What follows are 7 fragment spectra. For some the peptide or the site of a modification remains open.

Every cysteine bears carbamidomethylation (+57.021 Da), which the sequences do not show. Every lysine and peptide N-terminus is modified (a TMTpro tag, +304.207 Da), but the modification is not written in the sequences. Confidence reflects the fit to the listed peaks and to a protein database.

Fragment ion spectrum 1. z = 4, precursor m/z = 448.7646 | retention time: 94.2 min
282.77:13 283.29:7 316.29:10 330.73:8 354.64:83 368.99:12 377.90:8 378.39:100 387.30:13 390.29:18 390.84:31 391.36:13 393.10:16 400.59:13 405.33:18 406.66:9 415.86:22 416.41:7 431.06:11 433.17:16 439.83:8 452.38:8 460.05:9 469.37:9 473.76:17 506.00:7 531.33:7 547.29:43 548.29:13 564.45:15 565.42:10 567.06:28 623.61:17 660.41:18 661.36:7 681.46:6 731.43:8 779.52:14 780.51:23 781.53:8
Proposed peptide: none found

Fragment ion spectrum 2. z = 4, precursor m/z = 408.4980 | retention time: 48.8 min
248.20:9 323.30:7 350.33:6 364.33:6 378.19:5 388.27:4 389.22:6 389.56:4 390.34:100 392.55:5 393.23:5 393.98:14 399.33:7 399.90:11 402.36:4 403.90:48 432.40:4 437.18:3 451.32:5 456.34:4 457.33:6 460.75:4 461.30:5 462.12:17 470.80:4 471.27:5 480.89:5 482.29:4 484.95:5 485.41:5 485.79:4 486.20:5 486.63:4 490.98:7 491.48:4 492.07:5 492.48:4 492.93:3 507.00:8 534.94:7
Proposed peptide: no confident match

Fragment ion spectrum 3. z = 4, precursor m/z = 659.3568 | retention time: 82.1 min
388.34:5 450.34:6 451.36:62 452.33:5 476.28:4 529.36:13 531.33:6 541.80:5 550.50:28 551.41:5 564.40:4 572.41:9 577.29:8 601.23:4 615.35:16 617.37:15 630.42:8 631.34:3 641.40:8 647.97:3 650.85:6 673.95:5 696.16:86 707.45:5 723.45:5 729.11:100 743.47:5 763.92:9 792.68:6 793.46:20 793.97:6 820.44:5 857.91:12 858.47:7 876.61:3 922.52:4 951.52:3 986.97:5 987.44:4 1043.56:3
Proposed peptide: MIDAGTEFGPGTAYGNALIK
Confidence: 65%
Runners-up: none close
Fragment annotation:
388.34 5 none
450.34 6 none
451.36 62 y1
452.33 5 y1 isotope
476.28 4 none
529.36 13 none
531.33 6 b2-H2O
541.80 5 none
550.50 28 none
551.41 5 none
564.40 4 y2
572.41 9 none
577.29 8 none
601.23 4 none
615.35 16 none
617.37 15 none
630.42 8 none
631.34 3 none
641.40 8 none
647.97 3 none
650.85 6 none
673.95 5 none
696.16 86 y11-H2O++
707.45 5 none
723.45 5 none
729.11 100 none
743.47 5 none
763.92 9 none
792.68 6 none
793.46 20 none
793.97 6 none
820.44 5 none
857.91 12 none
858.47 7 b14++
876.61 3 none
922.52 4 none
951.52 3 none
986.97 5 none
987.44 4 none
1043.56 3 y18++

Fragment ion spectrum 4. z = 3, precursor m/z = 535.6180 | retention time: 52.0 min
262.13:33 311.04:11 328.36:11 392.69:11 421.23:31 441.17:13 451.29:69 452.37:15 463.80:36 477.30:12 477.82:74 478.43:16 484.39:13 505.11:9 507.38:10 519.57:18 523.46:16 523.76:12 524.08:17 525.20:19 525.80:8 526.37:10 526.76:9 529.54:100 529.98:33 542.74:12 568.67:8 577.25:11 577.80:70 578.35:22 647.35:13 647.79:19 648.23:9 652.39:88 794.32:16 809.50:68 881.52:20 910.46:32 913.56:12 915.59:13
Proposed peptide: M[Oxidation]AEETGQSK
Confidence: 30%
Runners-up: none close
Fragment annotation:
262.13 33 none
311.04 11 none
328.36 11 none
392.69 11 none
421.23 31 none
441.17 13 none
451.29 69 y1
452.37 15 none
463.80 36 none
477.30 12 y6++
477.82 74 none
478.43 16 none
484.39 13 none
505.11 9 none
507.38 10 none
519.57 18 none
523.46 16 b2
523.76 12 none
524.08 17 none
525.20 19 none
525.80 8 none
526.37 10 none
526.76 9 none
529.54 100 none
529.98 33 parent-H2O+++
542.74 12 none
568.67 8 none
577.25 11 y8++
577.80 70 none
578.35 22 none
647.35 13 none
647.79 19 none
648.23 9 none
652.39 88 b3
794.32 16 none
809.50 68 none
881.52 20 none
910.46 32 none
913.56 12 none
915.59 13 none

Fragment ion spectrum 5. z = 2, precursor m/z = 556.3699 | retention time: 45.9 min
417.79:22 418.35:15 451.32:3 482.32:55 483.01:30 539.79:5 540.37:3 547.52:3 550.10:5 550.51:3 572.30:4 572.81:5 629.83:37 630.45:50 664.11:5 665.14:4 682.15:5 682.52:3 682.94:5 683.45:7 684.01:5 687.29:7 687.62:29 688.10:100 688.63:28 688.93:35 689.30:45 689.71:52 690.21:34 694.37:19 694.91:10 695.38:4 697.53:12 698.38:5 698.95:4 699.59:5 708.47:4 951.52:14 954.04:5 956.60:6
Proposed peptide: no peptide assigned

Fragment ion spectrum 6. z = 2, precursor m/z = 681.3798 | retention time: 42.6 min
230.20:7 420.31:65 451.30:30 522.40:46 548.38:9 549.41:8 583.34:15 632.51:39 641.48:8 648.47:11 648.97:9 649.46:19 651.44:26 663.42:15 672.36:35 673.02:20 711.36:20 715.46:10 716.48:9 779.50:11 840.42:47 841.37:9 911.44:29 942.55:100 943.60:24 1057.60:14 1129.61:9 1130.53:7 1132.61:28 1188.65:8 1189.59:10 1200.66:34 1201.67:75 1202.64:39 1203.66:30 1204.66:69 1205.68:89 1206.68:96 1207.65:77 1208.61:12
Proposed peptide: no confident match

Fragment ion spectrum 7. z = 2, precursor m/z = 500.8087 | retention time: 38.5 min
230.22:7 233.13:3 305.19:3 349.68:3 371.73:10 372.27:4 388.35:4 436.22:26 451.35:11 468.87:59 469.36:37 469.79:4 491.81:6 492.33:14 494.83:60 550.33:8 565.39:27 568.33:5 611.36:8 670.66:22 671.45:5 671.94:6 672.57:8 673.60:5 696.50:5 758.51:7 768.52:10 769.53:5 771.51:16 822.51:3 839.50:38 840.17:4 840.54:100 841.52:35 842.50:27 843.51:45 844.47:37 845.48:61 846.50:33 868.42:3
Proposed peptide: unidentified

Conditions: The sample analysed here came from Homo sapiens. Conditions of this sample: material: cultured cells; mixed conditions: mesothelioma patient-derived cell lines 7T, 8T, 13T and healthy primary control cells. Proteolysis was carried out with trypsin. Acquisition: CID on Orbitrap Fusion Lumos. Fragment m/z values are accurate only to about 0.5.